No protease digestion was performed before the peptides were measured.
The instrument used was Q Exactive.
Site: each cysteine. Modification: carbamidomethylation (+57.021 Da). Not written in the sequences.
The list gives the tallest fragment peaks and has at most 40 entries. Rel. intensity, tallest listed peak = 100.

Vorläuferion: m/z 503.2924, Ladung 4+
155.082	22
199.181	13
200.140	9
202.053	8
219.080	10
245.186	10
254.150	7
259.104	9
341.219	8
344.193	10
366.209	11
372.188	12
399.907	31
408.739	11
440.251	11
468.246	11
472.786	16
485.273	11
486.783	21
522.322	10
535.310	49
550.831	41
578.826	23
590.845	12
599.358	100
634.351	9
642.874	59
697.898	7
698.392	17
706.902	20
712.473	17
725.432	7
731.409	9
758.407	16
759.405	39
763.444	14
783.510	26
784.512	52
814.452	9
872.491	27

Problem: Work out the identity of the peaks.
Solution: y8^2 (472.786), y9^2 (522.322), y10^2 (550.831), y11^2 (599.358), y11^3 (399.907), y12^2 (642.874), y13^2 (706.902), y14^2 (763.444), b3 (259.104), b4 (372.188), b5 (485.273), y7-NH3 (814.452), y11-NH3^2 (590.845), y13-H2O^2 (697.898), y13-NH3^2 (698.392), b5-NH3 (468.246), a4 (344.193), int(PG) (155.082), int(PGV) (254.150), int(NLL) (341.219)

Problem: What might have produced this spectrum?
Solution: {"GSNLLLQSPGVLTAARERK": "99%"}

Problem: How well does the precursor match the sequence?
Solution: The computed m/z is 503.2918; the error is therefore +1.2 ppm.

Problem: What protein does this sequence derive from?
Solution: Protein EVI2A (Evi2a, P20934, Mus musculus), residues 196 to 214.

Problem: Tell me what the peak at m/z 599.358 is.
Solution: The ion at m/z 599.358 is y11^2, corresponding to the last 11 residues (PGVLTAARERK), charge 2+.

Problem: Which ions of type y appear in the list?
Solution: y8, y9, y10, y11, y12, y13 and y14.